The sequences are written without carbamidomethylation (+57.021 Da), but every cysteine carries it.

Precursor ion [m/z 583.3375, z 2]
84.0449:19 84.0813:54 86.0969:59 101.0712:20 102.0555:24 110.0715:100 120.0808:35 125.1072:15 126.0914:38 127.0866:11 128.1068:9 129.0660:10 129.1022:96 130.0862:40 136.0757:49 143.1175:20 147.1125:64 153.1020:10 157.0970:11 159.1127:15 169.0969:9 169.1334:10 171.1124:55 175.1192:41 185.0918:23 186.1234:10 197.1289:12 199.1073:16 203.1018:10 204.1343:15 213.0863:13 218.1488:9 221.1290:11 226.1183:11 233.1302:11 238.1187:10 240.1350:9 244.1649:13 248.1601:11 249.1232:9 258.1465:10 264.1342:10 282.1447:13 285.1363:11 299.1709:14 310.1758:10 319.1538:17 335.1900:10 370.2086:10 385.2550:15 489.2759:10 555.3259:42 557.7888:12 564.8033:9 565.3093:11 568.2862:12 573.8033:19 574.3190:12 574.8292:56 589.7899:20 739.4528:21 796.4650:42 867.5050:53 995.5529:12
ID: [+42.0106]-KQAGPASVPLR [80%]; else K[+42.0106]QAGPASVPLR [5%]
The site of the modification is ambiguous.
Annotated peaks (first sequence):
* 86.0969 = Imm-L/I
* 574.8292 = parent-NH3²⁺
* 171.1124 = b1
* 84.0813 = Imm-K-NH3
* 867.5050 = y9
* 796.4650 = y8
* 175.1192 = y1
* 739.4528 = y7
* 101.0712 = Imm-Q
* 143.1175 = a1
* 84.0449 = Imm-Q-NH3
* 385.2550 = y3
* 299.1709 = b2
* 282.1447 = b2-NH3
* 995.5529 = y10
* 226.1183 = int(AGP)
* 370.2086 = b3
* 489.2759 = y10-H2O²⁺
* 258.1465 = int(ASV)
* 240.1350 = int(ASV-H2O)

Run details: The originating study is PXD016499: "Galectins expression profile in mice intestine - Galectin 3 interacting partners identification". The sample derives from Mus musculus. The digestion used trypsin. Tandem mass spectra were obtained by HCD.